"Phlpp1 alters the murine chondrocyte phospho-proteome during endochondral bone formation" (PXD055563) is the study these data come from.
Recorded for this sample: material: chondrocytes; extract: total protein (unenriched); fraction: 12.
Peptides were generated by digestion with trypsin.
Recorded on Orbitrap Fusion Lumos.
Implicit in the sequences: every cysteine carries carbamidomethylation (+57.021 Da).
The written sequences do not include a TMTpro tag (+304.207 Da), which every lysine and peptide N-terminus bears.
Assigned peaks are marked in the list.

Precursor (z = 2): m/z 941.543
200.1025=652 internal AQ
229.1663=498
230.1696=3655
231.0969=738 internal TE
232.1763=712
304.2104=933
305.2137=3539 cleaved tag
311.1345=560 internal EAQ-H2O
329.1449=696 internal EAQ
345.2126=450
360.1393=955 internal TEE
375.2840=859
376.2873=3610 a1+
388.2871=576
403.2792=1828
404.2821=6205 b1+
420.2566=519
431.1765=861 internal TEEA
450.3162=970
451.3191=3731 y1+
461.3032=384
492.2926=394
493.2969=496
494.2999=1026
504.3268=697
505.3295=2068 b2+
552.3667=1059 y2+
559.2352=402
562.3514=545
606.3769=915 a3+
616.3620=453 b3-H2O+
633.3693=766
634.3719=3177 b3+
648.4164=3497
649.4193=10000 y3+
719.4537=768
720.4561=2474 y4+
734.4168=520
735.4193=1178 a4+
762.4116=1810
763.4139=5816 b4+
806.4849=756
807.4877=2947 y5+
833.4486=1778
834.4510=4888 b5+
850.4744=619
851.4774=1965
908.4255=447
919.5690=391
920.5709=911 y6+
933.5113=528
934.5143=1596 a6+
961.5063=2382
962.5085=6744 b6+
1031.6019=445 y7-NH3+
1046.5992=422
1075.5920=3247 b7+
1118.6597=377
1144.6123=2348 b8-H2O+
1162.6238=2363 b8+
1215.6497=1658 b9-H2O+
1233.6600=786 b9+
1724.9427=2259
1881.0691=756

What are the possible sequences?
1) VTEEAQISAPTK - 99%